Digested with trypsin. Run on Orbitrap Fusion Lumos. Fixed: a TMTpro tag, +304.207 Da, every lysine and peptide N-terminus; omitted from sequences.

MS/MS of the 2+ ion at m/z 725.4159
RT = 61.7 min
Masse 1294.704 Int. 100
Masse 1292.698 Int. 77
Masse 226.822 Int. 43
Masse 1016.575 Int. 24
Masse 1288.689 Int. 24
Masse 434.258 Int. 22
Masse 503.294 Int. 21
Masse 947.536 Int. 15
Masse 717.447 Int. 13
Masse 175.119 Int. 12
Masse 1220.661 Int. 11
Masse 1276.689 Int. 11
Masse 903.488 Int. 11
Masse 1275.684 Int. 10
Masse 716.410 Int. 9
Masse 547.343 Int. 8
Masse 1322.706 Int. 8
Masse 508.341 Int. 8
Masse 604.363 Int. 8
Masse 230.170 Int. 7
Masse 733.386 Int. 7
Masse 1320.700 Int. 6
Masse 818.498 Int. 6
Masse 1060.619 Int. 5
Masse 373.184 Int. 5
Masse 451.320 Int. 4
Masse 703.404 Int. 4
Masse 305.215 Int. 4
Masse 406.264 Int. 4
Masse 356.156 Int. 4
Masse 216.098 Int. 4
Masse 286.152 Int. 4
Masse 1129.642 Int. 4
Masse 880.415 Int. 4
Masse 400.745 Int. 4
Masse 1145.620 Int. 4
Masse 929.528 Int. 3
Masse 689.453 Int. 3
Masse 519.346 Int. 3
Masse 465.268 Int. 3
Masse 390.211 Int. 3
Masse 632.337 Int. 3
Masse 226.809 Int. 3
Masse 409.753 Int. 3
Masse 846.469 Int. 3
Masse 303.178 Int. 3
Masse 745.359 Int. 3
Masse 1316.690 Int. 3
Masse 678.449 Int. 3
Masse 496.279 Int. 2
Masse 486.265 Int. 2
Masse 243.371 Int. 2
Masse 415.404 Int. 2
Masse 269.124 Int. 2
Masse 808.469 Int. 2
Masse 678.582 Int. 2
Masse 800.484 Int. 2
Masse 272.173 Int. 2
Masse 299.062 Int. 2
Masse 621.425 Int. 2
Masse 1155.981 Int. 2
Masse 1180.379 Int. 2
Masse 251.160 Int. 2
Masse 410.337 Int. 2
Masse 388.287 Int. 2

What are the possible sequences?
1. EIGITELSQR (prob. 99%)

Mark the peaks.
1016.575 -> y9+; 434.258 -> b1+; 503.294 -> y4+; 947.536 -> b6+; 717.447 -> b4+; 175.119 -> y1+; 903.488 -> y8+; 716.410 -> parent-H2O++; 547.343 -> b2+; 604.363 -> b3+; 733.386 -> y6+; 818.498 -> b5+; 1060.619 -> b7+; 373.184 -> y3-NH3+; 305.215 -> cleaved tag; 406.264 -> a1+; 286.152 -> y2-NH3+; 1129.642 -> b8-H2O+; 929.528 -> b6-H2O+; 689.453 -> a4+; 519.346 -> a2+; 390.211 -> y3+; 632.337 -> y5+; 846.469 -> y7+; 303.178 -> y2+; 486.265 -> y4-NH3+; 800.484 -> b5-H2O+

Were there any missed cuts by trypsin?
No missed cleavages.

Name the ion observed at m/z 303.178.
The ion y2+ accounts for m/z 303.178: the last 2 residues (QR), charge 1+.

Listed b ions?
b1, b2, b3, b4, b5, b6 and b7.

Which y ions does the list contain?
y1, y2, y3, y4, y5, y6, y7, y8 and y9.